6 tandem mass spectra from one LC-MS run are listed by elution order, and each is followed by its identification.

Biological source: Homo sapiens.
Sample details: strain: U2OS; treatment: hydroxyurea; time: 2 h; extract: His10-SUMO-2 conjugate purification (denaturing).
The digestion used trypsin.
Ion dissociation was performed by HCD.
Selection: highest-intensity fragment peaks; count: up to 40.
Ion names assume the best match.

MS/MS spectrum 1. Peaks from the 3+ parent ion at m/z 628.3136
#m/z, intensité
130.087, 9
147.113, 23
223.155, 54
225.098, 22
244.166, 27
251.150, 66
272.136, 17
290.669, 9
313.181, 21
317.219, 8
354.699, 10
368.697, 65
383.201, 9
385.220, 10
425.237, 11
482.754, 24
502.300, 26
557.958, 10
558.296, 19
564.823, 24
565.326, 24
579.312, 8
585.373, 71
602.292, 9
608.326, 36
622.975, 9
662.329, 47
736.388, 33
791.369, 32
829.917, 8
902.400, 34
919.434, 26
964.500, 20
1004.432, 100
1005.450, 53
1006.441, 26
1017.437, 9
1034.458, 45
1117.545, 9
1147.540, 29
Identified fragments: 147.113 = y1, 317.219 = y3, 502.300 = y5, 662.329 = y6, 791.369 = y7, 919.434 = y8, 1034.458 = y9, 1147.540 = y10, 829.917 = y14²⁺, 225.098 = b2, 608.326 = b5, 736.388 = b6, 368.697 = b6²⁺, 425.237 = b7²⁺, 964.500 = b8, 482.754 = b8²⁺, 130.087 = y1-NH3, 902.400 = y8-NH3, 1017.437 = y9-NH3, 602.292 = b10-H2O²⁺
Suggested sequence: SHRQVQLDQEC(+57.02)GQGLK, 0.99

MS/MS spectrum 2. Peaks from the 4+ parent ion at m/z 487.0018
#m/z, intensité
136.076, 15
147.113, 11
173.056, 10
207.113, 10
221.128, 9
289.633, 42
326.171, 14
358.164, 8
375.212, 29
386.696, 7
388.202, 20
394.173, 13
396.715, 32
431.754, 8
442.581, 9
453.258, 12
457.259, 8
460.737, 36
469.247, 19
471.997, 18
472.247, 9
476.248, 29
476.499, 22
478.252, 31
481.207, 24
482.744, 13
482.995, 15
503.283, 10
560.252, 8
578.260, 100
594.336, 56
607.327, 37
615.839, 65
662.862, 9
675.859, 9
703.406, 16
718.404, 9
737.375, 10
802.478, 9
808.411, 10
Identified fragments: 147.113 = y1, 394.173 = y3, 481.207 = y4, 578.260 = y5, 289.633 = y5²⁺, 358.164 = y6²⁺, 396.715 = b6²⁺, 453.258 = b7²⁺, 615.839 = b10²⁺, 560.252 = y5-H2O, 476.248 = b3-NH3, 388.202 = b6-NH3²⁺, 607.327 = b10-NH3²⁺, 675.859 = b11-NH3²⁺, 482.744 = precursor-NH3⁴⁺, 326.171 = internal DIP, 482.995 = precursor-NH3⁴⁺ iso1
Suggested sequence: (+43.01)-HRRIADIPIDHPSC(+57.02)SK, 0.90

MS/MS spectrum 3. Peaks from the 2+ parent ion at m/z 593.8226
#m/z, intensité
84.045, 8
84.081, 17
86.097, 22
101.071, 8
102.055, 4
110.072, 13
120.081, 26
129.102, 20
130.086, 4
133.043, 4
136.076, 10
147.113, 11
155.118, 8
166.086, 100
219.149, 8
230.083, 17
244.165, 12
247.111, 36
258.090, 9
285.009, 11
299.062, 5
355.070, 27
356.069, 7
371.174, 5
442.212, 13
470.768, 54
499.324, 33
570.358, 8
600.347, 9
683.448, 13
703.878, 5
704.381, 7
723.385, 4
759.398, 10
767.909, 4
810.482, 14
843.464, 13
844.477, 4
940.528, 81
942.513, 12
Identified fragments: 147.113 = y1, 499.324 = y5, 570.358 = y6, 683.448 = y7, 940.528 = y9, 470.768 = y9²⁺, 247.111 = b2, 129.102 = y1-H2O, 130.086 = y1-NH3, 258.090 = internal PC(+57.02), 371.174 = internal PC(+57.02)L, 442.212 = internal PC(+57.02)LA, 84.081 = immonium K-NH3, 86.097 = immonium L/I, 133.043 = immonium C(cam)
Suggested sequence: VM(+15.99)PC(+57.02)LAPIAAK, 0.99

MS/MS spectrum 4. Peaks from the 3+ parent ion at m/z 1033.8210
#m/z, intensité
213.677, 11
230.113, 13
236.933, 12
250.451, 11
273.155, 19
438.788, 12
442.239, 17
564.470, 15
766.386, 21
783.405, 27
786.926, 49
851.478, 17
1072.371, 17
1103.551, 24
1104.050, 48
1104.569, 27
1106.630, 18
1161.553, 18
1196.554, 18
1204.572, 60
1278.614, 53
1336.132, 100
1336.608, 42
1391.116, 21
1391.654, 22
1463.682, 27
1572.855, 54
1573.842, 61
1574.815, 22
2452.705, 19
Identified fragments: 442.239 = y4, 783.405 = y7, 1106.630 = y10, 1572.855 = y16, 786.926 = y16²⁺, 1103.551 = y21²⁺, 1204.572 = y23²⁺, 1463.682 = y28²⁺, 230.113 = b3, 766.386 = y7-NH3, 1104.050 = y21²⁺ iso1
Suggested sequence: ATGAQDFSDC(+57.02)C(+57.02)GQKPTGPGGPLIQNVHASK as its M+1 isotope, 0.90

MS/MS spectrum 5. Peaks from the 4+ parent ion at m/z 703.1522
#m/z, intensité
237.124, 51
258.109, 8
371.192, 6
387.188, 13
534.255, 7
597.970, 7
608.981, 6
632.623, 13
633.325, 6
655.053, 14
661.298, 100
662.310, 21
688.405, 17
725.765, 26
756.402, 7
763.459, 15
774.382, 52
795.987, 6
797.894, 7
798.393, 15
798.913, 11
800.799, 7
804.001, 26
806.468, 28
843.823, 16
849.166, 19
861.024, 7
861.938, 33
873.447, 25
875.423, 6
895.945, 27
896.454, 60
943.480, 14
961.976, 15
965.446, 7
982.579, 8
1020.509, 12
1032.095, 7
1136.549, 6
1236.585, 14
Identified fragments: 804.001 = y14²⁺, 861.024 = y15²⁺, 655.053 = y17³⁺, 725.765 = y19³⁺, 763.459 = y20³⁺, 849.166 = y22³⁺, 237.124 = a2, 371.192 = internal QEL
Suggested sequence: TYQELLVNQNPIAQPLASRRLTRK, 0.90
Further peaks fit a co-eluting peptide: AVTDFVIPEC(+57.02)QK/2 at m/z 703.85, with 387.188 = b4, 534.255 = b5, 633.325 = b6, 661.298 = y5, 774.382 = y6

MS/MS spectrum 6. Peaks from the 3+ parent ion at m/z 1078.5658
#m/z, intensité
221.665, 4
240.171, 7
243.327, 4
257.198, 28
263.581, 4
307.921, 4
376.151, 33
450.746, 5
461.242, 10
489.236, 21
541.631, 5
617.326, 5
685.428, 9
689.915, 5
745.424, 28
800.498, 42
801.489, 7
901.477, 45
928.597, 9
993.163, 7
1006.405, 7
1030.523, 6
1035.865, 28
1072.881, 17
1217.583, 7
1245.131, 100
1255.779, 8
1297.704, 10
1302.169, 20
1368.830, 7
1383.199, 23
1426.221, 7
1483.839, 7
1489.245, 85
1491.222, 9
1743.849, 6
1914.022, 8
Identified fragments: 800.498 = y7, 928.597 = y8, 1368.830 = y12, 1483.839 = y13, 1914.022 = y17, 1245.131 = y22²⁺, 1383.199 = y24²⁺, 1489.245 = y26²⁺, 993.163 = y26³⁺, 1035.865 = y27³⁺, 257.198 = b2, 745.424 = b6, 1217.583 = b21²⁺, 685.428 = y6-H2O, 240.171 = b2-NH3, 1072.881 = precursor-NH3³⁺, 376.151 = internal PDY, 489.236 = internal PDYL
Suggested sequence: KKPDYLPYAEDESVDDLAQQKPRSILSK, 0.90